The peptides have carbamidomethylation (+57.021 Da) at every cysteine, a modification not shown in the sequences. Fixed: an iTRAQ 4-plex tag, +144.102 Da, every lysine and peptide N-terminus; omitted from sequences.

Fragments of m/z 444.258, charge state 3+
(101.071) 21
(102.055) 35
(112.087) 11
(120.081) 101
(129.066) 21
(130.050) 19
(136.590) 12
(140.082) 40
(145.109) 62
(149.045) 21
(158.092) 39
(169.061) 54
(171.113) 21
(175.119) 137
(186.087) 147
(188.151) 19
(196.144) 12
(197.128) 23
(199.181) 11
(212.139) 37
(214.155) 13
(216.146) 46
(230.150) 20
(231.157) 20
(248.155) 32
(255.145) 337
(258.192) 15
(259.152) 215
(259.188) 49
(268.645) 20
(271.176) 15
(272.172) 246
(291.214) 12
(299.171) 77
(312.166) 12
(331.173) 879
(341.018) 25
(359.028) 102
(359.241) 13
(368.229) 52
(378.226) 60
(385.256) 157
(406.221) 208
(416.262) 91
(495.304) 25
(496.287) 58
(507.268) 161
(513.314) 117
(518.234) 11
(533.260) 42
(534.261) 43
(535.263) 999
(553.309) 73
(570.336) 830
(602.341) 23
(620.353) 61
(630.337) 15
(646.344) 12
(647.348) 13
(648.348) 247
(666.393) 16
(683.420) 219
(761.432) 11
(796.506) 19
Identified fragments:
- 175.12: y1 +R
- 272.17: y2 +P
- 136.59: y2^2+
- 385.26: y3 +L
- 513.31: y4 +Q
- 570.34: y5 +G
- 683.42: y6 +L
- 796.51: y7 +I
- 259.15: b1 +N
- 406.22: b2 +F
- 535.26: b3 +E
- 648.35: b4 +I
- 761.43: b5 +L
- 158.09: y1-17
- 255.15: y2-17
- 368.23: y3-17
- 495.30: y4-18
- 496.29: y4-17
- 553.31: y5-17
- 666.39: y6-17
- 518.23: b3-17
- 630.34: b4-18
- 231.16: a1
- 378.23: a2
- 507.27: a3
- 620.35: a4
- 171.11: internal LG
- 186.09: internal GQ
- 299.17: internal LGQ
- 101.07: immonium Q
- 102.06: immonium E
- 112.09: immonium R-17
- 120.08: immonium F
- 145.11: whole tag
Matches:
1. NFEILGQLPR	near certain, 99%
Modifications: only the fixed ones | Calculated monoisotopic mass: 1329.7527 Da | Intensity explained: 74% | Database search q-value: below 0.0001 | Source protein: Ciliary microtubule inner protein 2A (Cimip2a, Q9D4K5)

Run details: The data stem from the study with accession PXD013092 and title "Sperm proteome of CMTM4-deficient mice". Sampled organism(s): Mus musculus. Sample conditions: material: sperm; itraq mix: Cmtm4 knockout and wild type. Digestion was done with trypsin. Recorded on Q Exactive.